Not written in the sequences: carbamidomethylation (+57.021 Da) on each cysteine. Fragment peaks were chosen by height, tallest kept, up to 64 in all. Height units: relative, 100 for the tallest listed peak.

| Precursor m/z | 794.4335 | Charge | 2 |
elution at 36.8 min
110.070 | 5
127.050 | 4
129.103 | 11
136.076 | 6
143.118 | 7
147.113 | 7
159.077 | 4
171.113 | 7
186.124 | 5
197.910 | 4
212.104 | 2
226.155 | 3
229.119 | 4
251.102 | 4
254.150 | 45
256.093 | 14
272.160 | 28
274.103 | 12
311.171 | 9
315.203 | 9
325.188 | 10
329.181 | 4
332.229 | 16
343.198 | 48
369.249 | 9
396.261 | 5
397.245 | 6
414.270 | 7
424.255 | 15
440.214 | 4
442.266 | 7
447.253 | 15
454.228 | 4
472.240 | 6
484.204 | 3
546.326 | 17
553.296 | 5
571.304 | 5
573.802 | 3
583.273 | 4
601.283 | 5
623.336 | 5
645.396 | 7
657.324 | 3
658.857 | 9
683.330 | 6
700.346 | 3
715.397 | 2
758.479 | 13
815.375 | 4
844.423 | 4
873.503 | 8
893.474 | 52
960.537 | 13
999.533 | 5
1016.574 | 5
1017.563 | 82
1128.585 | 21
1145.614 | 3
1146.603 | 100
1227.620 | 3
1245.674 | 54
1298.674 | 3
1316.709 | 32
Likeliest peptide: GTIAVEGSDLVVN(+0.98)GKK [high]
Mods: deamidation on N13; Calculated mass: 1586.8516 Da; Mass error: +0.6 ppm; Explained intensity: 78%; Protein match: Glyceraldehyde-3-phosphate dehydrogenase (GPD, Q8WZN0); Location: 57-72; Taxon: Sordaria macrospora; Order not shown by the fragments: G1-T2, G14-K15
Annotated peaks:
110.070 | 5 = unknown
127.050 | 4 = unknown
129.103 | 11 = y1-H2O
136.076 | 6 = unknown
143.118 | 7 = AV-CO internal
147.113 | 7 = y1
159.077 | 4 = b2
171.113 | 7 = AV internal
186.124 | 5 = GK internal
197.910 | 4 = unknown
212.104 | 2 = unknown
226.155 | 3 = unknown
229.119 | 4 = VE internal
251.102 | 4 = unknown
254.150 | 45 = b3-H2O
256.093 | 14 = EGS-H2O internal
272.160 | 28 = b3
274.103 | 12 = EGS internal
311.171 | 9 = unknown
315.203 | 9 = y3-NH3
325.188 | 10 = b4-H2O
329.181 | 4 = unknown
332.229 | 16 = y3
343.198 | 48 = b4
369.249 | 9 = unknown
396.261 | 5 = unknown
397.245 | 6 = unknown
414.270 | 7 = a5
424.255 | 15 = b5-H2O
440.214 | 4 = unknown
442.266 | 7 = b5
447.253 | 15 = y4
454.228 | 4 = unknown
472.240 | 6 = unknown
484.204 | 3 = unknown
546.326 | 17 = y5
553.296 | 5 = b6-H2O
571.304 | 5 = b6
573.802 | 3 = y11^2
583.273 | 4 = unknown
601.283 | 5 = unknown
623.336 | 5 = y12^2
645.396 | 7 = y6
657.324 | 3 = unknown
658.857 | 9 = y13^2
683.330 | 6 = unknown
700.346 | 3 = unknown
715.397 | 2 = y14^2
758.479 | 13 = y7
815.375 | 4 = unknown
844.423 | 4 = unknown
873.503 | 8 = y8
893.474 | 52 = unknown
960.537 | 13 = y9
999.533 | 5 = unknown
1016.574 | 5 = unknown
1017.563 | 82 = y10
1128.585 | 21 = y11-H2O
1145.614 | 3 = unknown
1146.603 | 100 = y11
1227.620 | 3 = unknown
1245.674 | 54 = y12
1298.674 | 3 = unknown
1316.709 | 32 = y13

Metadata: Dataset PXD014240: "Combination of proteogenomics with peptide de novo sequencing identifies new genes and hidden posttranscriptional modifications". The sample comes from Sordaria macrospora. Digestion was done with trypsin.